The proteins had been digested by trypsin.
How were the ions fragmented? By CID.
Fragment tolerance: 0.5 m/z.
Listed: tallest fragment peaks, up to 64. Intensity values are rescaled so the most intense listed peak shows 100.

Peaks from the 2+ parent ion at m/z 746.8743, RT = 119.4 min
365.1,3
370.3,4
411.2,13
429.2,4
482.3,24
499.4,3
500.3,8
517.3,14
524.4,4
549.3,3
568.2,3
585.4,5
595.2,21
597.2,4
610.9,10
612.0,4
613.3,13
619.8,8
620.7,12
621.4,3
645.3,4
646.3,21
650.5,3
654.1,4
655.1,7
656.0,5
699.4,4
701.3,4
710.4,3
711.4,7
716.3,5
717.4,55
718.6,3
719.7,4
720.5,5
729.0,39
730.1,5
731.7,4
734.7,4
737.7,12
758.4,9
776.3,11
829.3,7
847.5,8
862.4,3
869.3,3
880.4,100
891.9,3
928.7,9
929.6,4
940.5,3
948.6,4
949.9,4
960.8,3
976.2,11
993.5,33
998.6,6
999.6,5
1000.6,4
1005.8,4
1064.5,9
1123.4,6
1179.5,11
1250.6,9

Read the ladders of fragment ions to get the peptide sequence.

The neutral mass calculated from the precursor m/z 746.8743 and charge 2+ is 1491.734 Da.

y ladder, read from the C-terminal end, beginning with water plus a proton (19.018):
y? 370.3: +351.3 = a gap that this step does not resolve
y? 517.3: +147.0 = F
y? 646.3: +129.0 = E
y? 717.4: +71.1 = A
y? 880.4: +163.0 = Y
y? 993.5: +113.1 = L/I
y? 1064.5: +71.0 = A
y? 1179.5: +115.0 = D
y? 1250.6: +71.1 = A
Gap from the last y ion to MH+: 242.1 = a gap (could be E + L/I, or K/Q + N, in either order)

b series | from N-terminus | start H+ (1.007):
b? 429.2: +428.2 = a gap that this step does not resolve
b? 500.3: +71.1 = A
b? 613.3: +113.0 = L/I
b? 776.3: +163.0 = Y
b? 847.5: +71.2 = A

Result: <242.1>ADALYAEF<351.3>, incomplete where a mass is shown. Leu and Ile weigh the same, so both are written L.

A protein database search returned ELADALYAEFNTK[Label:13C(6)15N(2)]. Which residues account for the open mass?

- EL: calculated 242.127, observed 242.1
- NTK[Label:13C(6)15N(2)]: calculated 351.200, observed 351.3
Its calculated mass is 1491.734 Da, and the precursor gives 1491.734.

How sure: confident, 99%
Fragment matches:
370.3  y3
411.2  b4-H2O
429.2  b4
482.3  b5-H2O
500.3  b5
517.3  y4
595.2  b6-H2O
613.3  b6
646.3  y5
699.4  y6-H2O
717.4  y6
737.7  precursor-H2O++
758.4  b7-H2O
776.3  b7
847.5  b8
862.4  y7-H2O
880.4  y7
993.5  y8
1064.5  y9
1179.5  y10
1250.6  y11